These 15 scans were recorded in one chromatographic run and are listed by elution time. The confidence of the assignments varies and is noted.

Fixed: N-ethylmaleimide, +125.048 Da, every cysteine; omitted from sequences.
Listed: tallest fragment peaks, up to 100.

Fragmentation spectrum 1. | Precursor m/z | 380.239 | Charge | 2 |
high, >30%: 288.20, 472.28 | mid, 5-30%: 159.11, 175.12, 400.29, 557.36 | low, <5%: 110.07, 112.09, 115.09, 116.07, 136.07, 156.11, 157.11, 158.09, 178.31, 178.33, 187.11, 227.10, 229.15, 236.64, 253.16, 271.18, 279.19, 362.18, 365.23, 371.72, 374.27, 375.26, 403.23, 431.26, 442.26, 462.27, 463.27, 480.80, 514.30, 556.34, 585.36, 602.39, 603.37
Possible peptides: unassigned

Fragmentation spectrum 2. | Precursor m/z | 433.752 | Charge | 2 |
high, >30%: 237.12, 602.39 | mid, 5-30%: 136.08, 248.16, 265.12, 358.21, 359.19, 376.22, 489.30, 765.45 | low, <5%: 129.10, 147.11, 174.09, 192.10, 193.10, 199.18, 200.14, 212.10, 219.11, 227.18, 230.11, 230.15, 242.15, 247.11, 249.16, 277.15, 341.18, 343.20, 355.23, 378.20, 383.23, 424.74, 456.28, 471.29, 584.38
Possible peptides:
  TYILQTK: confident, 99%
Share of listed intensity explained: 96%
Residues the ladder does not order: none
Marked peaks: 237.12 (a2) | 602.39 (y5) | 489.30 (y4) | 265.12 (b2) | 248.16 (y2) | 765.45 (y6) | 136.08 (imm Y) | 376.22 (y3) | 359.19 (y3-17) | 358.21 (y3-18) | 249.16 (int YI-28) | 355.23 (int ILQ) | 584.38 (y5-18) | 242.15 (int LQ) | 227.18 (int IL) | 199.18 (int IL-28) | 456.28 (int ILQT) | 129.10 (y1-18) | 378.20 (b3) | 147.11 (y1) | 230.15 (y2-18) | 343.20 (int LQT) | 230.11 (int QT) | 247.11 (b2-18) | 471.29 (y4-18) | 383.23 (y6(2+)) | 277.15 (int YI) | 212.10 (int QT-18) | 424.74 (prec-18(2+))

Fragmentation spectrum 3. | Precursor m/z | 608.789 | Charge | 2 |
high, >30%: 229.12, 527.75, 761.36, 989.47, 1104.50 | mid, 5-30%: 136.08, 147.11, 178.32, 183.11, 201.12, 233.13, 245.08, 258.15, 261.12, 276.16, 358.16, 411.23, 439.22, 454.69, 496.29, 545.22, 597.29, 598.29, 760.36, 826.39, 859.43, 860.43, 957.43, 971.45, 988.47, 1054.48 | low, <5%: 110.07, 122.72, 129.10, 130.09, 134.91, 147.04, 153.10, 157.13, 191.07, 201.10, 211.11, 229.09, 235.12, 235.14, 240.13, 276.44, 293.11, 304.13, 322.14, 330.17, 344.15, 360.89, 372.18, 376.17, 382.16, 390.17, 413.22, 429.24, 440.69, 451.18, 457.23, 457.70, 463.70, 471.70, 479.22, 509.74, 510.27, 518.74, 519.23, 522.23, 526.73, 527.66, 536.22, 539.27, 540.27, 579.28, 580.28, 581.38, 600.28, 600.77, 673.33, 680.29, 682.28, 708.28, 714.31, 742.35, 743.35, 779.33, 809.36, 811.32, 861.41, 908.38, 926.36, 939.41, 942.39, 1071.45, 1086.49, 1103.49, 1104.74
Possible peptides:
  LDEVYGTYEK: confident, 99%
Share of listed intensity explained: 32%
Residues the ladder does not order: none
Marked peaks: 229.12 (b2) | 760.36 (y6) | 136.08 (imm Y) | 201.12 (a2) | 358.16 (b3) | 597.29 (y5) | 276.16 (y2) | 988.47 (y8) | 859.43 (y7) | 258.15 (y2-18) | 147.11 (y1) | 439.22 (y3) | 457.23 (b4) | 429.24 (a4) | 540.27 (y4) | 600.28 (prec-17(2+)) | 129.10 (y1-18) | 1103.49 (y9) | 344.15 (int DEV) | 322.14 (int YGT) | 211.11 (b2-18) | 130.09 (y1-17) | 330.17 (a3) | 742.35 (y6-18) | 451.18 (int GTYE) | 579.28 (y5-18) | 304.13 (int YGT-18)

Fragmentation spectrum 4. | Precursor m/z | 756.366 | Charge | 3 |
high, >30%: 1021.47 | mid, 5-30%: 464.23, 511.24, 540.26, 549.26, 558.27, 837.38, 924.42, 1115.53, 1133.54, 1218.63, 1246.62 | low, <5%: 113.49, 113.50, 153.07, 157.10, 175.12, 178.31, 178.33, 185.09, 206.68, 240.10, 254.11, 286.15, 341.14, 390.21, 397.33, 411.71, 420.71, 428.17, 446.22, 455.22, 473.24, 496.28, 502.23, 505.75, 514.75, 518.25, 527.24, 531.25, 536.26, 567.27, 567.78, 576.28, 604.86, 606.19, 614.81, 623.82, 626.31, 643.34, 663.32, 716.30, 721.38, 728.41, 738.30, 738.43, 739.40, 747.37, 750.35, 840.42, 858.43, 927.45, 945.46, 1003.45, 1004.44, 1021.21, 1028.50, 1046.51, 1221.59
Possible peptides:
  ERPISSSTSTSIPSSSSWSQR: confident, 99%
Share of listed intensity explained: 75%
Residues the ladder does not order: E1-R2, P3-I4, S5-T8, S19-Q20
Marked peaks: 1021.47 (y9) | 511.24 (y9(2+)) | 1115.53 (b11-18) | 1246.62 (b12) | 558.27 (y4-18) | 1133.54 (b11) | 1218.63 (a12) | 464.23 (b9-18(2+)) | 924.42 (y8) | 837.38 (y7) | 1003.45 (y9-18) | 750.35 (y6) | 514.75 (b10-18(2+)) | 858.43 (b8) | 663.32 (y5) | 945.46 (b9) | 614.81 (b12-18(2+)) | 420.71 (b8-18(2+)) | 390.21 (y3) | 185.09 (int PS) | 927.45 (b9-18) | 175.12 (y1) | 1221.59 (y11) | 1046.51 (b10) | 1004.44 (y9-17) | 623.82 (b12(2+)) | 840.42 (b8-18) | 502.23 (y9-18(2+)) | 576.28 (y4) | 473.24 (b9(2+)) | 286.15 (b2) | 157.10 (int PS-28) | 1028.50 (b10-18) | 567.27 (b11(2+)) | 496.28 (b4) | 567.78 (y10(2+))

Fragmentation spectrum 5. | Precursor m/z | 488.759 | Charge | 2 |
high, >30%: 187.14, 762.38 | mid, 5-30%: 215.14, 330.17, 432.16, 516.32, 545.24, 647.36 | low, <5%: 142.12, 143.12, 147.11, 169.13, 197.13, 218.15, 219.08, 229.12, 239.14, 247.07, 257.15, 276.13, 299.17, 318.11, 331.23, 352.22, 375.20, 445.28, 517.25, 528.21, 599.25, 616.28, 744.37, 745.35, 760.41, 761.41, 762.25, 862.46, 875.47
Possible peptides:
  TIDMANIAK: confident, 99%
Share of listed intensity explained: 89%
Residues the ladder does not order: none
Marked peaks: 187.14 (a2) | 762.38 (y7) | 215.14 (b2) | 647.36 (y6) | 432.16 (int DMAN) | 516.32 (y5) | 330.17 (b3) | 875.47 (y8) | 218.15 (y2) | 445.28 (y4) | 331.23 (y3) | 745.35 (y7-17) | 247.07 (int DM) | 147.11 (y1) | 318.11 (int DMA) | 219.08 (int DM-28) | 229.12 (int ID) | 299.17 (int ANI) | 744.37 (y7-18) | 197.13 (b2-18)

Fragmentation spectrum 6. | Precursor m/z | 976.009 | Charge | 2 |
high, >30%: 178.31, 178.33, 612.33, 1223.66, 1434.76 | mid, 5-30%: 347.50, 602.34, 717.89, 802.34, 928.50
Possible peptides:
  SSALASPNPPTPQTPSSALK: possible, 60%
  another sequence or form: possible, 40%
Marked peaks: 1223.66 (y12) | 612.33 (y12(2+)) | 1434.76 (y14) | 717.89 (y14(2+)) | 928.50 (y9) | 602.34 (y6)

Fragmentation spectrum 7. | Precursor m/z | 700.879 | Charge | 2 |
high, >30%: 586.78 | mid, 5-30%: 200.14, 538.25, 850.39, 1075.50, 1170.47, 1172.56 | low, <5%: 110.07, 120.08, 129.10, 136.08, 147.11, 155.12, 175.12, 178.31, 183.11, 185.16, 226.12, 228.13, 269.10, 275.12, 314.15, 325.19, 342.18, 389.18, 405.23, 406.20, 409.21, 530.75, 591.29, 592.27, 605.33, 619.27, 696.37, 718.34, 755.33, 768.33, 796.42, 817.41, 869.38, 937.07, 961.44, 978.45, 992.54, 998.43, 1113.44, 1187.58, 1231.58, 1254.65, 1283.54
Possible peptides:
  RSPVGLGEPVFDK: probable, 90%
Share of listed intensity explained: 6%
Residues the ladder does not order: R1-E8, P9-V10, F11-D12
Marked peaks: 409.21 (y3) | 796.42 (b8) | 605.33 (y5) | 992.54 (b10) | 120.08 (imm F) | 1254.65 (b12) | 147.11 (y1) | 129.10 (y1-18)

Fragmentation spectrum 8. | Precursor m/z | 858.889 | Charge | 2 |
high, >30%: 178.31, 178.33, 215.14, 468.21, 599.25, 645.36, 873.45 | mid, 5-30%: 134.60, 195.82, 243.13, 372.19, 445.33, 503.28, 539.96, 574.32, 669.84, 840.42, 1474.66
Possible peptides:
  LEEEDNNPMAALENK: probable, 90%
Share of listed intensity explained: 52%
Residues the ladder does not order: L1-E2, E3-N7, P8-M9, L12-K15
Marked peaks: 873.45 (y8) | 215.14 (a2) | 645.36 (y6) | 372.19 (y3-18) | 503.28 (y4) | 574.32 (y5) | 1474.66 (y13) | 243.13 (b2)

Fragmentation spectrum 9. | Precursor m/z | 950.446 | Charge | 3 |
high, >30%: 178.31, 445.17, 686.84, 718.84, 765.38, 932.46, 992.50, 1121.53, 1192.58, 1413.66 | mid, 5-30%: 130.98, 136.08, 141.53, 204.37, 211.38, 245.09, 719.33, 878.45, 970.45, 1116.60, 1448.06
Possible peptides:
  YEGIQLEHVETNPM[+15.9949]AEGGLPADYTAK: probable, 90%
Share of listed intensity explained: 69%
Residues the ladder does not order: Y1-H8, V9-N12, P13-M14, P20-K26
Marked peaks: 718.84 (y14(2+)) | 1413.66 (b12) | 992.50 (y10) | 765.38 (y7) | 1192.58 (y12) | 1121.53 (y11) | 445.17 (int PM[+15.9949]AE) | 245.09 (int PM[+15.9949]) | 878.45 (y8) | 970.45 (b8) | 136.08 (imm Y)

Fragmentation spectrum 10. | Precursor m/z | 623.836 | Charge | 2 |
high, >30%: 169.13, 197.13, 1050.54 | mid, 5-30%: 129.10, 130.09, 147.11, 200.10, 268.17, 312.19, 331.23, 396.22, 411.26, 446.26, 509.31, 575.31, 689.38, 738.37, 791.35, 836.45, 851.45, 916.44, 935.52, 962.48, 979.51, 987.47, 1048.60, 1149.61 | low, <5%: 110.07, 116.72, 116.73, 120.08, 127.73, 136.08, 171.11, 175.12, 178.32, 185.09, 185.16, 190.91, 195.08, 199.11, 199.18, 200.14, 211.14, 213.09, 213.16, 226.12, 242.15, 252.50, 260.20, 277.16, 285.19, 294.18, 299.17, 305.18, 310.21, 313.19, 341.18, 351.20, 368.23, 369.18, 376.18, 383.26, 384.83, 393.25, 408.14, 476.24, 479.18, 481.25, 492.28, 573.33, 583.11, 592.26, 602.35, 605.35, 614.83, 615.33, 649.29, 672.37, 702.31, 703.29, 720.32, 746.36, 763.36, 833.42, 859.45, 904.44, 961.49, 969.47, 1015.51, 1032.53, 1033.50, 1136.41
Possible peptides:
  AVAVPATFDDLK: probable, 90%
Share of listed intensity explained: 13%
Residues the ladder does not order: A1-V2, V4-A6, T7-D10
Marked peaks: 738.37 (y6) | 147.11 (y1) | 509.31 (b6) | 129.10 (y1-18) | 987.47 (b10) | 130.09 (y1-17) | 120.08 (imm F) | 260.20 (y2) | 171.11 (b2) | 242.15 (b3) | 969.47 (b10-18) | 614.83 (prec-18(2+))
Probably mixed in: TPLVFSPSLSAK (2+), giving 199.11 (b2) | 305.18 (y3) | 312.19 (b3) | 411.26 (b4) | 602.35 (y6) | 689.38 (y7) | 836.45 (y8) | 935.52 (y9) | 1048.60 (y10)

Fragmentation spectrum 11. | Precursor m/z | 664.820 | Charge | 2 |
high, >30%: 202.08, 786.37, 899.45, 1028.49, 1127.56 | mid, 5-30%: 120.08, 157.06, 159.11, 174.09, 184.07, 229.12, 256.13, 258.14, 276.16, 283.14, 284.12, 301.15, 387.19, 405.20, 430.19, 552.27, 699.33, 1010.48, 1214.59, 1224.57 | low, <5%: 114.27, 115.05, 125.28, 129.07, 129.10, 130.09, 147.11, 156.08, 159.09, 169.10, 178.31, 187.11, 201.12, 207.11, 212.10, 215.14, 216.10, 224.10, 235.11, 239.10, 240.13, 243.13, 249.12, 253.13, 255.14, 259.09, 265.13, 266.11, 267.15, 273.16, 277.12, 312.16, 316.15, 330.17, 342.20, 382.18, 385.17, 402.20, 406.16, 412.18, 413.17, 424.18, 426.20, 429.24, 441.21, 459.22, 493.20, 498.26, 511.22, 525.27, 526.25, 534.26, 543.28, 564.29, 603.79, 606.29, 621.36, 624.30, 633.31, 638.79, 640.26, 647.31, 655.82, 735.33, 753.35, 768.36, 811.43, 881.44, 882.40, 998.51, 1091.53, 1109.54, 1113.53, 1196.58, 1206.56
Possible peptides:
  NSVELSFFEEK: confident, 99%
Share of listed intensity explained: 84%
Residues the ladder does not order: none
Marked peaks: 1028.49 (y8) | 786.37 (y6) | 899.45 (y7) | 1127.56 (y9) | 202.08 (b2) | 301.15 (b3) | 174.09 (a2) | 283.14 (b3-18) | 1010.48 (y8-18) | 699.33 (y5) | 552.27 (y4) | 430.19 (b4) | 387.19 (y3-18) | 284.12 (b3-17) | 276.16 (y2) | 159.11 (int SV-28) | 229.12 (int VE) | 184.07 (b2-18) | 405.20 (y3) | 258.14 (y2-18) | 120.08 (imm F) | 1214.59 (y10) | 147.11 (y1) | 413.17 (b4-17) | 187.11 (int SV) | 277.12 (int FE) | 655.82 (prec-18(2+)) | 201.12 (int LS) | 412.18 (b4-18) | 129.10 (y1-18) | 316.15 (int SVE) | 406.16 (int FEE) | 130.09 (y1-17) | 273.16 (a3) | 511.22 (int SFFE) | 881.44 (y7-18) | 382.18 (int SFF) | 207.11 (int SF-28) | 768.36 (y6-18) | 526.25 (b5-17) | 342.20 (int VEL) | 525.27 (b5-18) | 235.11 (int SF) | 243.13 (int EL) | 1196.58 (y10-18) | 429.24 (int SVEL) | 543.28 (b5) | 169.10 (int SV-18) | 564.29 (y9(2+)) | 385.17 (y6-17(2+)) | 215.14 (int EL-28) | 1109.54 (y9-18) | 402.20 (a4) | 259.09 (int EE) | 534.26 (y4-18) | 249.12 (int FE-28)

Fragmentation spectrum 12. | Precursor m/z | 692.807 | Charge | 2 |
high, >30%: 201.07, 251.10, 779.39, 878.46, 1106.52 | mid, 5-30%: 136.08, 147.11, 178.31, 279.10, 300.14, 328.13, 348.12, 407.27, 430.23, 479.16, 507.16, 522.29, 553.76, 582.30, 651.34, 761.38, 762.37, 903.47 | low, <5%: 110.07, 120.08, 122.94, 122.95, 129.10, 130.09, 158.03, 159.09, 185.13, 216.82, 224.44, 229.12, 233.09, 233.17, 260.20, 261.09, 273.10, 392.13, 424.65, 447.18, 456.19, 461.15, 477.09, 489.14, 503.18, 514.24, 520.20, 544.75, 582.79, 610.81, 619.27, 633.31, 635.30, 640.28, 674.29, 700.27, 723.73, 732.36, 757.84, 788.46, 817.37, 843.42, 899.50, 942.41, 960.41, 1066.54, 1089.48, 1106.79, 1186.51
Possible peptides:
  DYCVQEDFLK: confident, 99%
Share of listed intensity explained: 74%
Residues the ladder does not order: none
Marked peaks: 251.10 (a2) | 1106.52 (y8) | 779.39 (y6) | 878.46 (y7) | 507.16 (b3) | 279.10 (b2) | 651.34 (y5) | 300.14 (int CV-28) | 762.37 (y6-17) | 553.76 (y8(2+)) | 136.08 (imm Y) | 147.11 (y1) | 522.29 (y4) | 761.38 (y6-18) | 407.27 (y3) | 479.16 (a3) | 328.13 (int CV) | 130.09 (y1-17) | 129.10 (y1-18) | 120.08 (imm F) | 260.20 (y2) | 635.30 (y9(2+)) | 520.20 (int QEDF) | 489.14 (b3-18) | 456.19 (int CVQ) | 261.09 (b2-18)

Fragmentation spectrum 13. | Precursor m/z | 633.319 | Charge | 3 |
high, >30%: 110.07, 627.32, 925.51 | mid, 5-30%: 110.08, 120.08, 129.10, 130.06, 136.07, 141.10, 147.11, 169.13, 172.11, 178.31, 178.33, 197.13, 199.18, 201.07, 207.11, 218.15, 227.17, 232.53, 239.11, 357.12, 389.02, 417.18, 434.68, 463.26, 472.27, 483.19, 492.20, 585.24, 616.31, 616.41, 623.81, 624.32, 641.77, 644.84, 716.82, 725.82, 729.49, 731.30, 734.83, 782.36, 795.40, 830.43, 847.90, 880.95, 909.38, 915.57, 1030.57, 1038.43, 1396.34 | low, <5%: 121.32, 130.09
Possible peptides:
  HTSEFEHDWLVSLVAK: confident, 99%
Share of listed intensity explained: 51%
Residues the ladder does not order: S3-E6, V11-S12, L13-V14
Marked peaks: 627.32 (prec-18(3+)) | 110.07 (imm H) | 725.82 (b12-18(2+)) | 830.43 (y14(2+)) | 492.20 (b8(2+)) | 880.95 (y15(2+)) | 120.08 (imm F) | 218.15 (y2) | 782.36 (b13-18(2+)) | 147.11 (y1) | 915.57 (y8) | 616.41 (y6) | 483.19 (b8-18(2+)) | 585.24 (b9(2+)) | 731.30 (b6) | 734.83 (b12(2+)) | 434.68 (b7(2+)) | 729.49 (y7) | 239.11 (b2) | 641.77 (b10(2+)) | 129.10 (y1-18) | 130.09 (y1-17)

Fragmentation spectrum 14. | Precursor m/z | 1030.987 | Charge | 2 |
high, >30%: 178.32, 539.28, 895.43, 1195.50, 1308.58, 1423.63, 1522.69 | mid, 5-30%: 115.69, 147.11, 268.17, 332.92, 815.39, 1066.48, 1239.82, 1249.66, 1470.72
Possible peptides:
  AAEPAVVDLEDSMVDEATAK: probable, 90%
Share of listed intensity explained: 67%
Residues the ladder does not order: A1-E3, P4-V6, D11-A19
Marked peaks: 895.43 (y17(2+)) | 1423.63 (y13) | 1522.69 (y14) | 1308.58 (y12) | 539.28 (b6) | 1195.50 (y11) | 268.17 (int PAV) | 1066.48 (y10) | 147.11 (y1)

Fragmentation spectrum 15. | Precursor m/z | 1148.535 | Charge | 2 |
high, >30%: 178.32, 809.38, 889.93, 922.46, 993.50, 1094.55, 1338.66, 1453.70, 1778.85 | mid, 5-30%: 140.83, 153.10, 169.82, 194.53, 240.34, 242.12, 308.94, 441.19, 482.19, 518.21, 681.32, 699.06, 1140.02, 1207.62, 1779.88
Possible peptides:
  ASTEEPDLDMLTALQNQEYK: probable, 90%
Share of listed intensity explained: 70%
Residues the ladder does not order: A1-E5, P6-L8, N16-K20
Marked peaks: 1778.85 (y15) | 1094.55 (y9) | 889.93 (y15(2+)) | 993.50 (y8) | 922.46 (y7) | 1338.66 (y11) | 809.38 (y6) | 1453.70 (y12) | 441.19 (int PDLD) | 681.32 (y5) | 1207.62 (y10) | 518.21 (b5) | 1140.02 (prec-17(2+)) | 242.12 (b3-18)

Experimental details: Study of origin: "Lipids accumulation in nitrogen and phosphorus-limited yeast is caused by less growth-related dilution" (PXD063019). Organisms in this study: Yarrowia lipolytica and Rhodotorula toruloides. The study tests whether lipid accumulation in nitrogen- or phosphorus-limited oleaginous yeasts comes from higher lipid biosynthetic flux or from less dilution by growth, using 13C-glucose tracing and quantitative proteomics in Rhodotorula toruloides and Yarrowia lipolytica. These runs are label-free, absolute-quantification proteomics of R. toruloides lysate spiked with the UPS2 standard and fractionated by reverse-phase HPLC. The sample: strain: IFO0880; material: cells; method: label-free data-dependent acquisition, Orbitrap Fusion Lumos. Proteolysis was carried out with trypsin. Peptides were fragmented with HCD.